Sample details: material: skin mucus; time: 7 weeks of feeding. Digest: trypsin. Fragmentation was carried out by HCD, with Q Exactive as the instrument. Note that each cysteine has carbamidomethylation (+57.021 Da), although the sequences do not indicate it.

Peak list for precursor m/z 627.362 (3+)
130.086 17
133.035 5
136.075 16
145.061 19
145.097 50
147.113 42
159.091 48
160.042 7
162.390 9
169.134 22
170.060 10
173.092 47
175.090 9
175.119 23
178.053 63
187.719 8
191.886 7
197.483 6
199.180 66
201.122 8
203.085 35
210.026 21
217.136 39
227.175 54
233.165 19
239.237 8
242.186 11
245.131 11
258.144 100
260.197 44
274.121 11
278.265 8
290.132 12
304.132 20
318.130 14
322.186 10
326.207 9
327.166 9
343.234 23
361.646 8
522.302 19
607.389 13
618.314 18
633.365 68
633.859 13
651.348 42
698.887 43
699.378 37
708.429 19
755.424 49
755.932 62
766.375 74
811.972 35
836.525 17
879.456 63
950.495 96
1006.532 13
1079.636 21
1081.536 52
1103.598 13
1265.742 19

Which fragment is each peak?
147.113 -> y1, 260.197 -> y2, 607.389 -> y5, 708.429 -> y6, 836.525 -> y7, 1079.636 -> y9, 633.365 -> y10²⁺, 698.887 -> y11²⁺, 755.424 -> y12²⁺, 811.972 -> y13²⁺, 145.061 -> b2, 258.144 -> b3, 130.086 -> y1-NH3, 242.186 -> y2-H2O, 159.091 -> W immonium, 755.932 -> y12²⁺ M+1

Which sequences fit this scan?
* SGLILMWDKKTSLFIK, almost certain

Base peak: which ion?
The ion observed at m/z 258.144 is b3. It represents the first 3 residues (SGL), charge 1+.